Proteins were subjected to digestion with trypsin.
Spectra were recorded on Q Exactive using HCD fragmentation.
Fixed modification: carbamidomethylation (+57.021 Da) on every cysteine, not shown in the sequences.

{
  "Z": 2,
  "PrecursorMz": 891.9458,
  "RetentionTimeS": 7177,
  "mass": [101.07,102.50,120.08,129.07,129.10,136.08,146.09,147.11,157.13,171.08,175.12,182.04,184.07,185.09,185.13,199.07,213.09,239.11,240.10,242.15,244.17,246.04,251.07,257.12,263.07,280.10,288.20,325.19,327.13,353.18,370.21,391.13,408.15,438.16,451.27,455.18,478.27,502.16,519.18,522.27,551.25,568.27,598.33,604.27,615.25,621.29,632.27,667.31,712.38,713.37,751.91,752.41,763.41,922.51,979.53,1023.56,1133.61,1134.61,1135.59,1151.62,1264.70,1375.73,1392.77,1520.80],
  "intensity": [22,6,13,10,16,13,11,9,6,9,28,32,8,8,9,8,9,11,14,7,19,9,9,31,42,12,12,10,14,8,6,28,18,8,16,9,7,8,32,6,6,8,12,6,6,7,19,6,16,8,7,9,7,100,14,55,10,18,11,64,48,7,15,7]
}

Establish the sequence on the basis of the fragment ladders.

The 2+ precursor ion, m/z 891.9458, has neutral mass 1781.877 Da.

In the y series, reading runs from the C-terminus and begins at water plus a proton (19.018):
y1 175.12: +156.10 = R
y2 288.20: +113.08 = L/I
y3 451.27: +163.07 = Y
y4 598.33: +147.06 = F
y5 712.38: +114.05 = N
y7 922.51: +210.13 = a gap (could be L/I + P, in either order)
y8 1023.56: +101.05 = T
y9 1151.62: +128.06 = Q
y10 1264.70: +113.08 = L/I
y11 1392.77: +128.07 = Q
From the end of the y ladder to the whole peptide (MH+): 390.11 = an unread stretch

b ions, from the N-terminus, starting at a proton (1.007):
b2 263.07: +262.06 = a gap (could be D + M(+15.99), or M + M, in either order)
b3 391.13: +128.06 = Q
b4 519.18: +128.05 = Q
b5 632.27: +113.09 = L/I

Combined: {262.06}QQLQT{210.13}NFYLR. These steps give only the mass of each gap. Read L as L or I.

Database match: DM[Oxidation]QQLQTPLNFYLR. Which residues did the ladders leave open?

- DM[Oxidation]: calculated 262.062, observed 262.06
- PL: calculated 210.137, observed 210.13
Total: 1781.877 Da calculated, 1781.877 Da from the precursor.

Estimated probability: 99%
Ions assigned: 922.51 -> y7, 1151.62 -> y9, 1023.56 -> y8, 1264.70 -> y10, 263.07 -> b2, 519.18 -> b4, 257.12 -> int QQ, 175.12 -> y1, 391.13 -> b3, 101.07 -> Q immonium, 632.27 -> b5, 712.38 -> y5, 451.27 -> y3, 1392.77 -> y11, 327.13 -> b3-CH4SO, 120.08 -> F immonium, 136.08 -> Y immonium, 288.20 -> y2, 598.33 -> y4, 1133.61 -> y9-H2O, 325.19 -> int PLN, 455.18 -> b4-CH4SO, 752.41 -> y12-H2O++ 13C, 199.07 -> b2-CH4SO, 502.16 -> b4-NH3, 568.27 -> b5-CH4SO, 1375.73 -> y11-NH3, 242.15 -> int QL, 751.91 -> y12-H2O++, 604.27 -> a5, 370.21 -> int QQL, 615.25 -> b5-NH3